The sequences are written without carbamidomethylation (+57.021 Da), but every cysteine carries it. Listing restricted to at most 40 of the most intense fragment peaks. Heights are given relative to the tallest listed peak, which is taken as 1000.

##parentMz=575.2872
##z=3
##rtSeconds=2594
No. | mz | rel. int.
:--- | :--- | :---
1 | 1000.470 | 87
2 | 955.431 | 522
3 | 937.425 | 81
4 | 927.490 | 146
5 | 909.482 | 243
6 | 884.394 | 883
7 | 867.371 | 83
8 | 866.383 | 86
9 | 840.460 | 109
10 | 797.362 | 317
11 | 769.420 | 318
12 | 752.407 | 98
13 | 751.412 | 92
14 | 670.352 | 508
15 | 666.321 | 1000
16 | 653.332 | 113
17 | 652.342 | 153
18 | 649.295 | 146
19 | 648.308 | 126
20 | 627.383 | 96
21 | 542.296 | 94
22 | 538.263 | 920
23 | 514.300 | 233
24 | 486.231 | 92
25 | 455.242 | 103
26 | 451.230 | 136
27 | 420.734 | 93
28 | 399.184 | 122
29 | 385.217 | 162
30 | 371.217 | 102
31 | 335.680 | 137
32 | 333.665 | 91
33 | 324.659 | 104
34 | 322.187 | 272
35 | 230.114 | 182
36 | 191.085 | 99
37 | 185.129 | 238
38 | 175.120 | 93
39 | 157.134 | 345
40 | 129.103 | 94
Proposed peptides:
  ALTQQQVASMQSQ(+0.98)FR - very strong
Elemental formula: C72H118N22O25S
Monoisotopic mass: 1722.8359 Da
Bonds covered: 11 of 14
Protein match: Ferredoxin-fold anticodon-binding domain-containing protein 1 (FDXACB1, Q9BRP7)
Position in protein: 598-612
Organism: Homo sapiens
Observed mass: 1722.840 Da
Order not fixed by the main ion series: A1-L2, T3-Q5
Annotation: a2 at 157.134 | y1 at 175.120 | b2 at 185.129 | int(TQ) at 230.114 | y2 at 322.187 | y5-18^2+ at 324.659 | y5^2+ at 333.665 | y6^2+ at 399.184 | y3 at 451.230 | int(TQQQ) at 486.231 | a5 at 514.300 | y4 at 538.263 | b5 at 542.296 | y5-18 at 648.308 | y5-17 at 649.295 | b6-18 at 652.342 | b6-17 at 653.332 | y5 at 666.321 | b6 at 670.352 | b7-18 at 751.412 | b7 at 769.420 | y6 at 797.362 | b8 at 840.460 | y7-18 at 866.383 | y7-17 at 867.371 | y7 at 884.394 | b9-18 at 909.482 | b9 at 927.490 | y8-18 at 937.425 | y8 at 955.431

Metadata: Organism of origin: Homo sapiens. The digesting enzyme was trypsin. Tandem mass spectra were obtained by HCD.